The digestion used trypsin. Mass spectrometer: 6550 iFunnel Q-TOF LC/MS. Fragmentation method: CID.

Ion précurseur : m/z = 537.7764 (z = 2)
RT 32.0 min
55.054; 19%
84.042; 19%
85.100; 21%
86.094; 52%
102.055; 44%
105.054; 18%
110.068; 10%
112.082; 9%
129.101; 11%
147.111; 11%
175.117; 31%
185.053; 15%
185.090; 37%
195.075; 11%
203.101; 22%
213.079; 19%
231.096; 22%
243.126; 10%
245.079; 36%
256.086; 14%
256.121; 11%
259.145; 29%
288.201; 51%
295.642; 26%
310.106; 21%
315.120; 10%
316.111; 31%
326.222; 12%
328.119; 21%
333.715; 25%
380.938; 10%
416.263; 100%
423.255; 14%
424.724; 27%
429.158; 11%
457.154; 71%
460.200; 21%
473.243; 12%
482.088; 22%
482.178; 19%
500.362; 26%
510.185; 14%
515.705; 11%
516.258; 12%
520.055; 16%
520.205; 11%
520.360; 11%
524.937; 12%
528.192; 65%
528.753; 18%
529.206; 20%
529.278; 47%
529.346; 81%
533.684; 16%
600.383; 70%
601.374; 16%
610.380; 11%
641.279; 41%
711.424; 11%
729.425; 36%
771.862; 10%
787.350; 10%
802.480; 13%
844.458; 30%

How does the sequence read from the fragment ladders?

The neutral mass calculated from the precursor m/z 537.7764 and charge 2+ is 1073.538 Da.

The y series goes from the C-terminus, and its starting value is water plus a proton (19.018):
y1 175.117: +156.099 = R
y2 288.201: +113.084 = L/I
y3 416.263: +128.062 = Q
y4 529.346: +113.083 = L/I
y5 600.383: +71.037 = A
y6 729.425: +129.042 = E
y7 844.458: +115.033 = D
Last y ion to MH+: 230.09 = possibly E + T

For the b series, read from the N-terminus and start from a proton (1.007):
b2 231.096: +230.089 = possibly E + T
b(n) 787.350: +556.254 = a gap of unknown composition
End of the b ladder to MH+ - H2O: 269.18 = possibly L/I + R

Sequence with mass gaps: <230.089>DEALQLR. L is written for L/I.

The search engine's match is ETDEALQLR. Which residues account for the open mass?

230.089 Da is ET, whose residues add up to 230.090.
Peptide mass: 1073.535 Da (calculated).

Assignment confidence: near certain, 99%
Assignments: 175.117 y1 +R, 288.201 y2 +L, 416.263 y3 +Q, 529.346 y4 +L, 600.383 y5 +A, 729.425 y6 +E, 844.458 y7 +D, 231.096 b2 +ET, 787.350 b7, 711.424 y6-H2O, 328.119 b3-H2O, 457.154 b4-H2O, 528.192 b5-H2O, 641.279 b6-H2O, 102.055 a1, 203.101 a2, 245.079 internal DE, 316.111 internal DEA, 86.094 imm L/I